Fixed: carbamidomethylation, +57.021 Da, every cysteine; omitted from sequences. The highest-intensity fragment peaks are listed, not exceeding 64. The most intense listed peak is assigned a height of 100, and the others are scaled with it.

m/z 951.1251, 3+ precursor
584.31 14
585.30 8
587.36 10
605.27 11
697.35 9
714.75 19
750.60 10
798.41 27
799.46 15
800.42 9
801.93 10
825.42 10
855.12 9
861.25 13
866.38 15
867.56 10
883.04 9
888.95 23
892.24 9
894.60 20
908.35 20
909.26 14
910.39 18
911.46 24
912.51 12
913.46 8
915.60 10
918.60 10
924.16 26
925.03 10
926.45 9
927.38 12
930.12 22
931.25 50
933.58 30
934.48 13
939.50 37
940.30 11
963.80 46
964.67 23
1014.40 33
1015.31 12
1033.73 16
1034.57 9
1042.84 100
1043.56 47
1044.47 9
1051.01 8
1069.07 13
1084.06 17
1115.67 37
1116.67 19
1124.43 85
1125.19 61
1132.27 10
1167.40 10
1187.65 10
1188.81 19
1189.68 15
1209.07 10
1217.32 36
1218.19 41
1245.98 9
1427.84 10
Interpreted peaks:
| m/z | ion |
|---|---|
| 584.31 | y5 |
| 697.35 | y6 +I |
| 798.41 | y7 +T |
| 911.46 | y8 +I |
| 1115.67 | y10 +GF |
| 963.80 | y17++ |
| 1014.40 | y18++ +T |
| 1042.84 | y19++ +G |
| 1124.43 | y20++ +Y |
| 1188.81 | y21++ +E |
| 1217.32 | y22++ +G |
| 605.27 | b6 |
| 825.42 | b8 +YG |
| 926.45 | b9 +T |
| 908.35 | b9-H2O |
| 799.46 | y7 isotope |
| 909.26 | b9-H2O isotope |
| 912.51 | y8 isotope |
| 1116.67 | y10 isotope |
Candidate peptides: {"LGTM[Oxidation]GEYGTPNIDIEEGFITITHNGR": 0.90}
Mods: oxidation on M4
Elemental formula: C123H191N33O43S
Calculated mass: 2850.3494 Da
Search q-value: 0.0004
Source protein: NAD-dependent epimerase/dehydratase domain-containing protein (KP509_17G082800, A0A8T2SW21)
Location: 234-259
Taxon: Ceratopteris richardii
Order not fixed by the main ion series: L1-M4, P10-E16, G17-F18, T22-R26

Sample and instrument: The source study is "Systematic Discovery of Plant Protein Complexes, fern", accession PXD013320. The sample was sourced from Ceratopteris richardii. Sample conditions: run type: fraction series; material: frond extract; extract: native extract, size exclusion chromatography. Enzyme: trypsin. Data were collected on Orbitrap Fusion. Expect fragment mass errors of up to 0.5 m/z.